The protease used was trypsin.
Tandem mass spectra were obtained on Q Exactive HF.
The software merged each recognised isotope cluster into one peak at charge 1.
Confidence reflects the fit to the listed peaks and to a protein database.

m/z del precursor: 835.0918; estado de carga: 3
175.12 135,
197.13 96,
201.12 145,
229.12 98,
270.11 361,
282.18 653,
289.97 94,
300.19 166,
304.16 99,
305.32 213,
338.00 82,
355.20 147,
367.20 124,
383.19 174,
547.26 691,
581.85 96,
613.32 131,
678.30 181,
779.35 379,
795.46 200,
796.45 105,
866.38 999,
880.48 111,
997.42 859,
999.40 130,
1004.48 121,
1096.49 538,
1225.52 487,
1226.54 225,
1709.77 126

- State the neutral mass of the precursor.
  The calculation (m/z − 1.00728) × 3 returns 2502.254 Da.

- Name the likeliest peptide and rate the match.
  {"LSVLPDGIPSLSVEVMSTMGWER": "99%"}

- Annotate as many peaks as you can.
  [(175.12, "y1"), (304.16, "y2"), (547.26, "y4"), (678.30, "y5"), (779.35, "y6"), (866.38, "y7"), (997.42, "y8"), (1096.49, "y9"), (1225.52, "y10"), (201.12, "b2"), (300.19, "b3"), (795.46, "b8"), (282.18, "b3-H2O"), (229.12, "VE internal"), (270.11, "PDG internal"), (355.20, "GIPS internal"), (383.19, "LPDG internal"), (613.32, "PSLSVE internal")]

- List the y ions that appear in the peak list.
  y1, y2, y4, y5, y6, y7, y8, y9 and y10.

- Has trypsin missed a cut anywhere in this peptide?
  Count: 0.

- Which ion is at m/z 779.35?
  m/z 779.35 is identified as y6, representing the last 6 residues (TMGWER), charge 1+.

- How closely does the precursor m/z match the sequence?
  From the calculated m/z, 835.0906, an error of +1.5 ppm follows.